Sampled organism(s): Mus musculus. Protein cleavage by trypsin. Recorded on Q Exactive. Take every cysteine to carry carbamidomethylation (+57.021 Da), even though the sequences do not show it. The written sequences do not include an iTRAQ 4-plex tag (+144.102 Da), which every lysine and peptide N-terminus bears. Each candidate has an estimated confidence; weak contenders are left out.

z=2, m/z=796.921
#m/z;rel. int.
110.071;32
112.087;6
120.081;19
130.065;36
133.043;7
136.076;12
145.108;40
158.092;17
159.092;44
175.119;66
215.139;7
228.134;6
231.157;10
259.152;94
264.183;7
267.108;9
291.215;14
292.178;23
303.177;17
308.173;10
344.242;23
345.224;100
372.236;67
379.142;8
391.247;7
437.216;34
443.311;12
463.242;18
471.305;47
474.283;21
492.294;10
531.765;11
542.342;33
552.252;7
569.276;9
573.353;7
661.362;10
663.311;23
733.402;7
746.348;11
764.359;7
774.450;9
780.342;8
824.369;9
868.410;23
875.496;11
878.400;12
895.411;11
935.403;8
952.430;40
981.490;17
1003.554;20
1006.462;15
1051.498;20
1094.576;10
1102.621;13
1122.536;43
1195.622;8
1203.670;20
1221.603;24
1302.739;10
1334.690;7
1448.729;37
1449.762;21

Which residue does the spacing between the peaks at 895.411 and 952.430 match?
They sit 57.019 apart, and that matches glycine (G) (residue mass 57.021).

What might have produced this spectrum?
NIVAVGAGFCDGLR
Confidence: 99%
Lower-ranked matches: none found

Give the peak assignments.
345.224 y3 | 259.152 b1 | 372.236 b2 | 175.119 y1 | 471.305 b3 | 1122.536 y11 | 145.108 whole tag | 952.430 y9 | 542.342 b4 | 1221.603 y12 | 344.242 a2 | 1051.498 y10 | 120.081 imm F | 158.092 y1-NH3 | 443.311 a3 | 895.411 y8 | 231.157 a1 | 824.369 y7 | 935.403 y9-NH3 | 1334.690 y13 | 133.043 imm C(cam) | 112.087 imm R-NH3 | 228.134 int. AVG

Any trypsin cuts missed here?
None were missed.